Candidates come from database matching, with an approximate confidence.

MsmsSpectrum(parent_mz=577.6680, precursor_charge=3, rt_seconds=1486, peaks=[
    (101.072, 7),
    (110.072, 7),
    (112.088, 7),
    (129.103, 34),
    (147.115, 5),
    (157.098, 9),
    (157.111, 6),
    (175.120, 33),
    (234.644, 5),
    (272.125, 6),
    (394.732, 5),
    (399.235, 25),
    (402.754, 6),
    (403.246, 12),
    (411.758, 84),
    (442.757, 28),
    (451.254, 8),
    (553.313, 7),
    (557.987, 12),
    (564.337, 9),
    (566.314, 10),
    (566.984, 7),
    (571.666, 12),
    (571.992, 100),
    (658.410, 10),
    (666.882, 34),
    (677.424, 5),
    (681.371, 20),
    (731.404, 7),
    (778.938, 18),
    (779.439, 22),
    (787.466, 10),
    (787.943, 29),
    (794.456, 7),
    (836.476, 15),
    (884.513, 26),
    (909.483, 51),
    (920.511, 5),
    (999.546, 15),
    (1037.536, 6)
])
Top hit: RIEPGQLDQLLHRR, 99%
PTMs: none | Calculated mass: 1729.9700 Da | Bonds covered: 10 of 13 | Protein: Pyruvate, phosphate dikinase (DEACI_1288, A0A8S0X7P4) | Residues: 365-378
Peaks accounted for:
| m/z | ion |
|---|---|
| 101.072 | imm(Q) |
| 110.072 | imm(H) |
| 112.088 | imm(R-NH3) |
| 175.120 | y1 |
| 234.644 | y3(2+) |
| 399.235 | b3 |
| 403.246 | y6-NH3(2+) |
| 411.758 | y6(2+) |
| 451.254 | y3-NH3 |
| 553.313 | b5 |
| 564.337 | y4-NH3 |
| 571.666 | precursor-H2O(3+) |
| 571.992 | precursor-NH3(3+) |
| 666.882 | y11(2+) |
| 677.424 | y5-NH3 |
| 681.371 | b6 |
| 731.404 | y12(2+) |
| 778.938 | b13(2+) |
| 779.439 | y13-NH3(2+) |
| 787.943 | y13(2+) |
| 794.456 | b7 |
| 909.483 | b8 |
| 920.511 | y7-NH3 |
| 1037.536 | b9 |

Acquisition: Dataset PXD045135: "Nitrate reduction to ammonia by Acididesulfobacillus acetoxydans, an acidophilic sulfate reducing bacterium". The sample material stems from Acididesulfobacillus acetoxydans. Sample details: strain: DSM 29876; material: cells; medium: anoxic basal medium with glycerol and yeast extract; time: mid-exponential phase; treatment: sulfate as electron acceptor (20 mM sulfate). The sample was digested using trypsin. Run on Orbitrap Exploris 480, fragmented with HCD.